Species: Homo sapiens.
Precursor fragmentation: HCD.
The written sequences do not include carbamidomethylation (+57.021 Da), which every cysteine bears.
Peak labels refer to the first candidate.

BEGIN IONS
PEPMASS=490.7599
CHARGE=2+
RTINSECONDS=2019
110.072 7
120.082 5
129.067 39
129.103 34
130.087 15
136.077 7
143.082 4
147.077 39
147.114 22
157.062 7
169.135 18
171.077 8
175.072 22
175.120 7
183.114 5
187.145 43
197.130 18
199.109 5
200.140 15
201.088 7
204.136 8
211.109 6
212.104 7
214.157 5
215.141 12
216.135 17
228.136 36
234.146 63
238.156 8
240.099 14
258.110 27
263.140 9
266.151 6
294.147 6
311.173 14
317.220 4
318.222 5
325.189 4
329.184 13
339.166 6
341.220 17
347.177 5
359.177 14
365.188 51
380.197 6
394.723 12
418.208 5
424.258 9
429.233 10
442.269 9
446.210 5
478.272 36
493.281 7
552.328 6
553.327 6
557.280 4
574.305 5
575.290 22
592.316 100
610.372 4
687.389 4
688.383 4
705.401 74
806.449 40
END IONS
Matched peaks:
592.316  y5
705.401  y6
234.146  y2
365.188  y3
187.145  int TL-CO
806.449  y7
147.077  a2
228.136  int LN
478.272  y4
129.103  y1-H2O
258.110  b3-H2O
175.072  b2
575.290  y5-NH3
147.114  y1
197.130  int TL-H2O
341.220  int LNL
216.135  y2-H2O
130.087  y1-NH3
200.140  int LN-CO
311.173  int TLN-H2O
359.177  int NLM
329.184  int TLN
394.723  y7-H2O++
215.141  int TL
442.269  int TLNL
157.062  b2-H2O
446.210  int NLMS
574.305  y5-H2O
347.177  y3-H2O
687.389  y6-H2O
Possible sequences:
* SSTLNLMSK	firm
Modifications: none | Share of listed intensity explained: 75% | Taxon: Homo sapiens | Precursor neutral mass: 979.505 Da | Residues the ladder does not order: none